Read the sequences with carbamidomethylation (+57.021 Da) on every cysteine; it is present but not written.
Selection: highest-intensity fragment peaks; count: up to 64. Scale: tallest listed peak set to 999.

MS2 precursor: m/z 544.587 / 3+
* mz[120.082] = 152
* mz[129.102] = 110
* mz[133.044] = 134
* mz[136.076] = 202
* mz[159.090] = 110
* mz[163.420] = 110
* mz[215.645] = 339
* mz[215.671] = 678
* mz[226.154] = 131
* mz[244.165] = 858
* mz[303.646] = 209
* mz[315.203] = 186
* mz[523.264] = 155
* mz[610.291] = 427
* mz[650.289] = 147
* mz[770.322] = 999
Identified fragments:
imm. F: 120.082
imm. C(cam): 133.044
y4: 523.264
y5: 610.291
b6: 650.289
y6: 770.322
First choice: TSNFAELVCSNSFR
Probability: 0.90
Could also be: none in contention
PTMs: only the fixed ones
Molecular formula: C69H106N20O24S
Monoisotopic mass: 1630.7410 Da
Intensity explained: 41%
From protein: Methylenetetrahydrofolate--tRNA-(uracil-5-)-methyltransferase TrmFO (trmFO, P05428)
Protein positions: 45-58
Organism: Streptococcus mutans
Order not fixed by the main ion series: T1-E6, L7-V8, N11-R14

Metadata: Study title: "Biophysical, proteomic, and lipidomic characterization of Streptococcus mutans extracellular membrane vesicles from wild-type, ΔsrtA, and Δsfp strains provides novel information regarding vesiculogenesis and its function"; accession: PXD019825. Taxon: Streptococcus mutans serotype C. The sample: material: cytoplasmic membrane; medium: Terleckyj defined medium; genotype: sfp deletion. Digestion: trypsin. For these measurements the instrument was Q Exactive HF.